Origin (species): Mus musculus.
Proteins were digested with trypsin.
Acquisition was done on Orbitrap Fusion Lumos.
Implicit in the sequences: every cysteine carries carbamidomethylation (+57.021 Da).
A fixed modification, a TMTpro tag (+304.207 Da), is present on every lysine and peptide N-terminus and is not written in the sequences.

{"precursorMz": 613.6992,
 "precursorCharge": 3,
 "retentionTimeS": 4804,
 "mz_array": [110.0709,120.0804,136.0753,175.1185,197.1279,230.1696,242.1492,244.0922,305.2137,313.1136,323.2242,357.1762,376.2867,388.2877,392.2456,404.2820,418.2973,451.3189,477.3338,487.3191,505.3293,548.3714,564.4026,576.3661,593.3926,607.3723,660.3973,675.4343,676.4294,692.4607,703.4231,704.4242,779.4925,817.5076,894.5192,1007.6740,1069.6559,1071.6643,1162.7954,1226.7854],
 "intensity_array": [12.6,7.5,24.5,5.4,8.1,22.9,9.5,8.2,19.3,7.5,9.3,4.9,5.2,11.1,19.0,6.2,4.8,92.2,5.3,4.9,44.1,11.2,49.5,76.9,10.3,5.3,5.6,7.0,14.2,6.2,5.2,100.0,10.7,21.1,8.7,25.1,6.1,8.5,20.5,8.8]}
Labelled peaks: y1 +K 451.3189, y2 +L 564.4026, y3 +Q 692.4607, y4 +S 779.4925, y5 +D 894.5192, b1 +S 392.2456, b2 +L 505.3293, b3 +A 576.3661, b4 +Q 704.4242, b5 +L 817.5076, y3-NH3 675.4343, b2-H2O 487.3191, a2 477.3338, a3 548.3714, a4 676.4294, internal QL 242.1492, internal QD 244.0922, internal LQD 357.1762, intact tag 305.2137
Best candidate: SLAQLQDSQLK (confidence 0.99)
Chemical formula: C68[13C]14H141N17[15N]4O25
Theoretical neutral mass: 1838.0759 Da
Error: -0.0 ppm
Matched intensity: 70%
Protein: Golgin subfamily A member 4 (Golga4, Q91VW5)
Residues: 899-909
Observed mass: 1838.076 Da